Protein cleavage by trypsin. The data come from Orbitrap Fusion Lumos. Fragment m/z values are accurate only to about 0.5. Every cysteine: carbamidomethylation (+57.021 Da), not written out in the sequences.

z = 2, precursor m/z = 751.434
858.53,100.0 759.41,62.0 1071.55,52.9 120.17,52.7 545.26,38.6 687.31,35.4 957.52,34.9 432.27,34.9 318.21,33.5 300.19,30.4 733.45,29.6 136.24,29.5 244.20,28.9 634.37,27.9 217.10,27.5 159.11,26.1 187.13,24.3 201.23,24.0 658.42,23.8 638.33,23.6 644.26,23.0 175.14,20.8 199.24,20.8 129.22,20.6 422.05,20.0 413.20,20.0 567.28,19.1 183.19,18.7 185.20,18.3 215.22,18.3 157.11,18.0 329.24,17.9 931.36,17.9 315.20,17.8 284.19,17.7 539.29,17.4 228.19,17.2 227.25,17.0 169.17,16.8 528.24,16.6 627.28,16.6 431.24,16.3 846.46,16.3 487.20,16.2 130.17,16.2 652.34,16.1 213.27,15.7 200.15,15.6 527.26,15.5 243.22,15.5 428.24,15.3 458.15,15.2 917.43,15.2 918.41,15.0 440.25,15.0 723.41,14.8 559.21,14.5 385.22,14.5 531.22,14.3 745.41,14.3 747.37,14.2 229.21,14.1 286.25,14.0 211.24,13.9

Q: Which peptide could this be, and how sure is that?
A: SETLNVVTLLGSLR, probability 99%

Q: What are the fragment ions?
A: 157.11: y1-H2O, 175.14: y1, 217.10: b2, 300.19: b3-H2O, 318.21: b3, 413.20: b4-H2O, 431.24: b4, 432.27: y4, 527.26: b5-H2O, 528.24: b5-NH3, 545.26: b5 or y5, 627.28: b6-NH3, 644.26: b6, 658.42: y6, 759.41: y7, 858.53: y8, 957.52: y9 or b9, 1071.55: y10